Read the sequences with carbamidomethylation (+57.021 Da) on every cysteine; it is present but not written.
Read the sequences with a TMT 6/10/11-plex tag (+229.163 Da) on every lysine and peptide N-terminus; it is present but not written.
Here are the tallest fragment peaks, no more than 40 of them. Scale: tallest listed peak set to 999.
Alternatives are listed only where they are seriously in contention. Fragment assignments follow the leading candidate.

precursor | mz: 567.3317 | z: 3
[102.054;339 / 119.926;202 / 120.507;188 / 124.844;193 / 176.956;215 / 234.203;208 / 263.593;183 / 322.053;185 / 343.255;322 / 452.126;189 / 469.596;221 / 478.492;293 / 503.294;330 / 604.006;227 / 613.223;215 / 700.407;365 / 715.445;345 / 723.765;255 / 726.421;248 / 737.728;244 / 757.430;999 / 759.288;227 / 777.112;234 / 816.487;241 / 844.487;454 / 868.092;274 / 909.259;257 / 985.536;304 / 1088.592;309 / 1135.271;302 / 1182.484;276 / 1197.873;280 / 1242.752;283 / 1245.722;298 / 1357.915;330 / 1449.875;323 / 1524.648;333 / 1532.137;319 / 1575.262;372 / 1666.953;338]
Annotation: y4 (503.294) | y6 +LV (715.445) | y7 +E (844.487) | b1 +L (343.255) | b4 +IED (700.407) | b5 +G (757.430) | b7 +VE (985.536) | immonium E (102.054)
Possible identities:
1. LIEDGVELVTNIR | 99%
Calculated mass: 1698.9719 Da
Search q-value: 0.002

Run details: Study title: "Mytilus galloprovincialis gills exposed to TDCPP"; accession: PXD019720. Taxon: Mytilus galloprovincialis. Protease: trypsin. Acquisition instrument: LTQ Orbitrap Elite.